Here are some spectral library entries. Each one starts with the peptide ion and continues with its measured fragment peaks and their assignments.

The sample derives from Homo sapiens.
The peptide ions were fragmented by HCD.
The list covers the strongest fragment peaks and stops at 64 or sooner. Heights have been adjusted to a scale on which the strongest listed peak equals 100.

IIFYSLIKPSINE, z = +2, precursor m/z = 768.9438
120.082 (41)[Imm-F] 129.103 (24) 136.077 (26)[Imm-Y] 147.114 (10)
148.062 (7)[y1] 175.120 (6) 199.110 (8) 199.182 (93)[a2]
221.130 (77) 227.105 (31) 227.177 (100)[b2] 235.146 (9)
245.079 (10)[y2-NH3] 249.126 (96) 262.105 (13)[y2] 280.170 (6)
283.147 (37)[int. FY-CO] 305.993 (7) 311.142 (10)[int. FY] 314.208 (6)[int. SLI]
320.164 (30) 336.132 (6) 346.179 (9) 356.149 (26)
374.248 (36)[b3] 380.162 (8)[int. FYS-H2O] 398.175 (8)[int. FYS] 412.219 (7)
424.227 (7)[int. IFY] 426.277 (6)[int. IKPS] 427.453 (7) 443.267 (6)
469.229 (6) 493.251 (11) 532.633 (7) 539.358 (6)
556.351 (9) 559.278 (63)[y5] 600.322 (6) 606.342 (9)[b5-H2O]
608.899 (8) 609.331 (65) 641.389 (6) 644.851 (11)
645.352 (24) 676.307 (7) 687.374 (63)[y6] 749.430 (37)
800.461 (45)[y7] 818.699 (7) 862.512 (25) 908.928 (7)
913.533 (13)[y8] 914.543 (18) 991.549 (11) 992.575 (11)
1000.576 (36)[y9] 1120.606 (9) 1163.648 (22)[y10] 1217.647 (55)
1218.674 (50) 1289.671 (8) 1310.708 (32)[y11] 1311.695 (24)
Match confidence: 99%

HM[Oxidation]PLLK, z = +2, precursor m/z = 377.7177
110.072 (60)[Imm-H] 120.081 (27) 120.088 (2) 120.832 (3)
125.198 (2) 129.052 (17) 129.103 (100)[y1-H2O] 130.066 (4)
130.087 (62)[y1-NH3] 132.978 (4) 134.993 (5) 136.076 (7)
138.152 (3) 147.113 (61)[y1] 148.087 (4) 149.023 (17)
150.697 (3) 150.987 (5) 155.082 (8) 156.077 (4)
158.093 (4) 160.112 (4) 171.540 (3) 173.093 (4)
175.119 (26) 176.083 (3) 183.015 (18) 183.150 (4)
186.124 (4) 192.101 (3) 193.109 (22) 197.130 (4)
201.124 (5) 204.077 (24) 207.022 (4) 208.953 (4)
211.144 (17) 217.134 (19) 218.475 (4) 221.104 (41)[b2-CH4SO]
229.130 (4) 230.151 (5) 231.098 (28) 237.124 (9)
245.128 (7) 260.197 (9)[y2] 267.093 (4)[b2-H2O] 285.102 (53)[b2]
288.202 (7) 324.227 (7)[int. PLL] 346.222 (6) 354.903 (7)
358.181 (6)[int. M[Oxidation]PL] 431.241 (19)[b4-CH4SO] 470.333 (31)[y4] 495.238 (25)[b4]
505.582 (5) 544.321 (8)[b5-CH4SO] 553.371 (17)[y5-CH4SO] 562.349 (5)
617.375 (5)[y5] 674.061 (5) 766.122 (6)
Match confidence: 90%

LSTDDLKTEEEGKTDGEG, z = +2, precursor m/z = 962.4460
129.103 (51) 173.129 (8)[a2] 187.072 (18)[y2-H2O] 201.125 (19)[b2]
217.082 (7)[int. TD] 284.162 (7)[b3-H2O] 332.108 (12)[int. TDD] 403.146 (11)[int. TDGE]
417.202 (18)[b4] 419.143 (21)[int. STDD] 445.193 (7)[int. TDDL] 478.182 (23)[y5]
496.210 (9) 509.994 (28) 514.218 (28)[b5-H2O] 531.243 (7)
532.227 (47)[b5] 588.262 (9)[y6-H2O] 606.277 (10)[y6] 609.290 (7)
627.302 (18)[b6-H2O] 645.307 (11)[b6] 663.299 (49)[y7] 674.305 (11)
697.335 (8) 717.314 (8) 756.369 (7)[b7-NH3] 773.414 (20)[b7]
774.376 (27)[b14++] 775.370 (20) 792.340 (21)[y8] 806.370 (7)
822.886 (7)[b15-H2O++] 831.894 (64)[b15++] 838.438 (8) 862.385 (26)[y16++]
874.454 (20)[b8] 905.903 (11)[y17++] 906.399 (19)[y17++ isotope] 910.922 (7)
915.494 (8) 916.424 (21)[b17-NH3++] 921.384 (26)[y9] 924.924 (28)[b17++]
944.435 (11) 945.439 (12) 953.438 (56)[prec-H2O++] 953.933 (100)[prec-NH3++]
954.925 (8) 993.502 (7) 1003.500 (20)[b9] 1050.423 (26)[y10]
1132.557 (23)[b10] 1133.472 (9)[y11-H2O] 1151.482 (59)[y11] 1222.296 (7)
1261.582 (30)[b11] 1279.571 (24)[y12] 1280.574 (33)[y12 isotope] 1318.616 (17)[b12]
1319.597 (8) 1392.658 (10)[y13] 1446.692 (10)[b13] 1447.706 (23)
Match confidence: 99%